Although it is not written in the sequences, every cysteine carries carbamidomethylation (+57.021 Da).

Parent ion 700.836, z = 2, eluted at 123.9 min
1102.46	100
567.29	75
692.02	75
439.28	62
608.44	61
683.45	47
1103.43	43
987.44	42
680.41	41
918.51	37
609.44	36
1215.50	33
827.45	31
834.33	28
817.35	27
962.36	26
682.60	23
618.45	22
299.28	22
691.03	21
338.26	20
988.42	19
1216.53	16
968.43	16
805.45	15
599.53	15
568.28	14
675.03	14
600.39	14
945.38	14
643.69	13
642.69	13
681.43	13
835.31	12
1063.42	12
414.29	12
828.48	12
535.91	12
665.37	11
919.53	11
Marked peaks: 338.26: y2 | 439.28: y3 | 567.29: y4 | 680.41: y5 | 827.45: y6 | 987.44: y7 | 1102.46: y8 | 1215.50: y9 | 608.44: y9²⁺ | 299.28: b3 | 414.29: b4 | 834.33: b7 | 962.36: b8 | 1063.42: b9 | 599.53: y9-H2O²⁺ | 817.35: b7-NH3 | 945.38: b8-NH3 | 692.02: prec-H2O²⁺ | 568.28: y4 isotope | 681.43: y5 isotope | 828.48: y6 isotope | 835.31: b7 isotope | 988.42: y7 isotope | 1103.43: y8 isotope | 1216.53: y9 isotope
What it could be:
1) NALDCFLQTYR, probability 99%
Chemical formula: C61H93N17O19S
Cleavages seen: 8 of 10
Order not shown by the fragments: N1-A2, Y10-R11

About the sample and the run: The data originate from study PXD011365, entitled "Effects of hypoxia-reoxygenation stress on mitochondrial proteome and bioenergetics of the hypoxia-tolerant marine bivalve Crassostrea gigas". Organism: Magallana gigas. Experimental condition: material: gill mitochondria; extract: phosphoprotein-enriched mitochondrial proteins. Peptides were generated by digestion with trypsin. Spectra were acquired by CID fragmentation. Fragment tolerance: 0.5 m/z.